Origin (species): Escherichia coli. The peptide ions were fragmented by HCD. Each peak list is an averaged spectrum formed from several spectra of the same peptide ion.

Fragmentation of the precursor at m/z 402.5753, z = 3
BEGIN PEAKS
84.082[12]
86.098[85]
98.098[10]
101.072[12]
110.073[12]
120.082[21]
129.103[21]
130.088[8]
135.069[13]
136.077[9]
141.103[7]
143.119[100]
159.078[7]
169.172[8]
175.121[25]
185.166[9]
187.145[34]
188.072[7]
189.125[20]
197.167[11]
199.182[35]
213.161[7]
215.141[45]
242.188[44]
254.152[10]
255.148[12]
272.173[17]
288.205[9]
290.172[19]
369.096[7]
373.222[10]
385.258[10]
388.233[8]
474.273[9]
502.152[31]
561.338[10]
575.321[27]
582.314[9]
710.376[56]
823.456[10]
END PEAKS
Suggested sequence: [+57.0215]-LVLIGAGHVNR
Probability correct: 75%
Competing matches: LVLIGAGH[+57.0215]VNR, 20%
Localization is not certain.
Source protein: Uncharacterized protein YqeB (yqeB, Q46808)
Marked peaks for the leading candidate: 175.121 y1, 388.233 y3, 582.314 y5, 710.376 y7, 823.456 y8, 143.119 a1, 242.188 a2, 185.166 int VL-CO, 213.161 int VL, 86.098 imm. L/I, 110.073 imm. H